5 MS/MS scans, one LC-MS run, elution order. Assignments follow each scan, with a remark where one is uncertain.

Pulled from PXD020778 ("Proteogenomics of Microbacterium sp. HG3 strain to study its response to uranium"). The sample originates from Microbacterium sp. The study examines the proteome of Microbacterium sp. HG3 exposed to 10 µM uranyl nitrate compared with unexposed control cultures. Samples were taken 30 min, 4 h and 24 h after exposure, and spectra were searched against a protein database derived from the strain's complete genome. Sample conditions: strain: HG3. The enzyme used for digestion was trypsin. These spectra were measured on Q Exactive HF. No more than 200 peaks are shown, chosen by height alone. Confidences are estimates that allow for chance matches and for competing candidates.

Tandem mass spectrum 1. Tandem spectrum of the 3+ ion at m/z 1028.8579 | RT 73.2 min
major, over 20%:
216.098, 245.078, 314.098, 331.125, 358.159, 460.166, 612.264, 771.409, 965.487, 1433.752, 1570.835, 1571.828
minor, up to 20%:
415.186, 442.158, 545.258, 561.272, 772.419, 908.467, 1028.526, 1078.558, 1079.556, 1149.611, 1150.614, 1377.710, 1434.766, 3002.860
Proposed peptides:
1. SQDELGIDESIVNIHGGGIAIGHPIGASGNR with an M+1 precursor (0.80)
2. SQDELGIDESIVN(+0.98)IHGGGIAIGHPIGASGNR (0.10)
3. something unlisted (0.10)
Either deamidation, or the instrument picked a heavier isotope.
Neutral mass: 3083.552 Da (M+1 peak)
Annotation for the leading candidate: 771.409 y8 | 216.098 b2 | 460.166 b4 | 331.125 b3 | 1433.752 y16 | 965.487 y10 | 245.078 internal DE | 612.264 b6-H2O | 314.098 b3-NH3 | 358.159 internal DEL | 1434.766 y16 13C | 772.419 y8 13C | 561.272 y6 | 442.158 b4-H2O | 1149.611 y12 | 1150.614 y12 13C | 908.467 y9

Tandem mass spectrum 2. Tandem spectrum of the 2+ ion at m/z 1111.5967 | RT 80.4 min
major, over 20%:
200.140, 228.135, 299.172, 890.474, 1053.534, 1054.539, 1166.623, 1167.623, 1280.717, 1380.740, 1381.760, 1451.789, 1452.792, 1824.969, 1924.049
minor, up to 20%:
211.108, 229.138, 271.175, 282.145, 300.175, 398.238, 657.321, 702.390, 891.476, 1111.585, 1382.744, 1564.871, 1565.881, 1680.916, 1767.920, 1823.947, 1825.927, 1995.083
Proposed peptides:
1. NLAVGSDIATLIYTSGSTGRPK with an M+1 precursor (0.90)
Neutral mass: 2221.179 Da (M+1 peak); Order taken from the database: N1-L2, G5-D7, T10-L11, T14-S15, G16-K22
Annotation: 299.172 b3 | 228.135 b2 | 1053.534 y10 | 1452.792 y14 13C | 1054.539 y10 13C | 200.140 a2 | 1167.623 y11 13C | 1166.623 y11 | 1451.789 y14 | 1380.740 y13 | 890.474 y9 | 1565.881 y15 13C | 398.238 b4 | 657.321 b7 | 1823.947 y18 | 891.476 y9 13C | 702.390 y7 | 282.145 b3-NH3 | 1564.871 y15 | 211.108 b2-NH3 | 229.138 b2 13C | 300.175 b3 13C | 271.175 a3

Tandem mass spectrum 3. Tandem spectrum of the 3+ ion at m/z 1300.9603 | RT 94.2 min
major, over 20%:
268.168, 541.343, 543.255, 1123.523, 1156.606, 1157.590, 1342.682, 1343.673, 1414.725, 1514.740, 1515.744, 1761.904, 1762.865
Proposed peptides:
1. RAAEDHAEEIEQALTGADMVFVTAGEGGGTGTGGAPVVAR with an M+3 precursor (0.45)
2. RAAEDHAEEIEQ(+0.98)ALTGADMVFVTAGEGGGTGTGGAPVVAR with an M+2 precursor (0.10)
3. something unlisted (0.45)
Either deamidation, or the instrument picked a heavier isotope.
Neutral mass: 3899.859 Da (M+3 peak)
Annotation for the leading candidate: 1514.740 y18 | 1515.744 y18 13C | 1156.606 y14 | 1342.682 y16 | 541.343 y5 | 543.255 b5

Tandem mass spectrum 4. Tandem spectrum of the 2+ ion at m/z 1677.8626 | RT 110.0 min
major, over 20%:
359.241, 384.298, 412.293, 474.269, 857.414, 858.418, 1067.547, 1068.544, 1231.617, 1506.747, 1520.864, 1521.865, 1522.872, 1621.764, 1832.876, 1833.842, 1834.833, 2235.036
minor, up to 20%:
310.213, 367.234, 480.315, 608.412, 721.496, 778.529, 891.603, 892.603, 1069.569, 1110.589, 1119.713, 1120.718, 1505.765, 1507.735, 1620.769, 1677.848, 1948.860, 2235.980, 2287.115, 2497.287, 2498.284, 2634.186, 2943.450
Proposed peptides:
1. KLGIPVIGILDTNADPDDFQ(+0.98)YPIPGNDDAIR with an M+1 precursor (0.50)
2. KLGIPVIGILDTNADPDDFQYPIPGNDDAIR with an M+2 precursor (0.30)
3. KLGIPVIGILDTN(+0.98)ADPDDFQYPIPGNDDAIR with an M+1 precursor (0.10)
Either deamidation, or the instrument picked a heavier isotope.
Neutral mass: 3353.711 Da (M+1 peak)
Annotation for the leading candidate: 1833.842 y16 | 857.414 y8 | 1834.833 y16 13C | 1521.865 b15 13C | 1067.547 y10 | 858.418 y8 13C | 1068.544 y10 13C | 1522.872 b15 13C2 | 1506.747 y13 | 1520.864 b15 | 474.269 y4 | 359.241 y3 | 412.293 b4 | 1621.764 y14 | 384.298 a4 | 1120.718 b11 13C | 2498.284 b23 13C | 721.496 b7 | 480.315 internal PVIGI | 1119.713 b11 | 367.234 internal GIPV | 1948.860 y17 | 608.412 b6 | 892.603 b9 13C | 891.603 b9 | 2497.287 b23 | 310.213 internal IPV | 778.529 b8

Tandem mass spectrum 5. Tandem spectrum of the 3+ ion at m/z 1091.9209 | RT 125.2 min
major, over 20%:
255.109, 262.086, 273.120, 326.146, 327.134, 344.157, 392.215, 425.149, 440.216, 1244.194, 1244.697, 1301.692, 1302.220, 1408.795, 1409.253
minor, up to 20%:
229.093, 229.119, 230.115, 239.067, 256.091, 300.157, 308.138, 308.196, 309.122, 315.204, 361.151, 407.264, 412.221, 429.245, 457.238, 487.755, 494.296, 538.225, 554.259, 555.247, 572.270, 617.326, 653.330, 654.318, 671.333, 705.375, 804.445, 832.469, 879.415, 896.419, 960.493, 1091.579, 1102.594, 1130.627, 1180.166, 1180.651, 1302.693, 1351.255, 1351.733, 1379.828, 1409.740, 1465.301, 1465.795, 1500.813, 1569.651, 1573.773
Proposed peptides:
1. NGTAIDVDGAVSIAEEIGYPVLVRPSFVLGGR with an M+2 precursor (0.60)
2. something unlisted (0.40)
Neutral mass: 3272.741 Da (M+2 peak)
Annotation: 255.109 b3-H2O | 326.146 b4-H2O | 344.157 b4 | 273.120 b3 | 327.134 b4-NH3 | 440.216 b5-NH3 | 572.270 b6 | 457.238 b5 | 654.318 b7-NH3 | 429.245 a5 | 256.091 b3-NH3 | 671.333 b7 | 554.259 b6-H2O | 300.157 internal AID | 555.247 b6-NH3 | 1379.828 y13-NH3 | 896.419 b10-H2O | 653.330 b7-H2O | 229.119 internal ID | 832.469 y8 | 230.115 internal GTA